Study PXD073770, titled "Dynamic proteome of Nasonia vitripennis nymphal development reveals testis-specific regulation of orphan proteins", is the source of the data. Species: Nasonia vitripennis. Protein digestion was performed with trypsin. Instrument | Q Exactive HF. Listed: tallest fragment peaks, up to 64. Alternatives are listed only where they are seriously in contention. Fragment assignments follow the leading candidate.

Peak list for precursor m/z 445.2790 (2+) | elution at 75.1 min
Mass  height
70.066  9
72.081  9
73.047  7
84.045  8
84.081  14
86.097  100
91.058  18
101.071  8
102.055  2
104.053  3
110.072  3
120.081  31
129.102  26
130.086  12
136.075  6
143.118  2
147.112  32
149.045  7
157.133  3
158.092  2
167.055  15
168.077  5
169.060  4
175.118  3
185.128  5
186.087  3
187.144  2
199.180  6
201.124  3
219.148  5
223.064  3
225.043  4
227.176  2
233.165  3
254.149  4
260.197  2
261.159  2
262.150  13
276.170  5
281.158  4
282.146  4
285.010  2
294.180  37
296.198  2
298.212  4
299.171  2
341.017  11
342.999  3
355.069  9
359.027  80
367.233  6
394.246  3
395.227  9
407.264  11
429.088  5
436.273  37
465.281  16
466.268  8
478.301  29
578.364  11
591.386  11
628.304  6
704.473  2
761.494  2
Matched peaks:
- 147.112: y1 +K
- 294.180: y2 +F
- 407.264: y3 +I
- 478.301: y4 +A
- 591.386: y5 +L
- 296.198: y5++
- 704.473: y6 +L
- 761.494: y7 +G
- 186.087: b2 +QG
- 299.171: b3 +L
- 129.102: y1-H2O
- 130.086: y1-NH3
- 276.170: y2-H2O
- 168.077: b2-H2O
- 169.060: b2-NH3
- 281.158: b3-H2O
- 282.146: b3-NH3
- 394.246: b4-H2O
- 395.227: b4-NH3
- 465.281: b5-H2O
- 466.268: b5-NH3
- 578.364: b6-H2O
- 101.071: a1
- 158.092: a2
- 436.273: precursor-H2O++
- 157.133: LA-CO internal
- 185.128: LA internal
- 199.180: LL-CO internal
- 227.176: LL internal
- 233.165: IF-CO internal
- 261.159: IF internal
- 298.212: LLA internal
- 84.045: immonium Q-NH3
- 84.081: immonium K-NH3
- 86.097: immonium L/I
- 120.081: immonium F
Suggested sequence: QGLLAIFK
Match confidence: 99%
Modifications: none | Theoretical neutral mass: 888.5433 Da | Precursor error: +0.2 ppm | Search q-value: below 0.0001 | From protein: Armadillo segment polarity protein (100119214, A0A7M7QX19) | Residues: 243-250 | Taxon: Nasonia vitripennis | Precursor neutral mass: 888.543 Da | Order taken from the database: none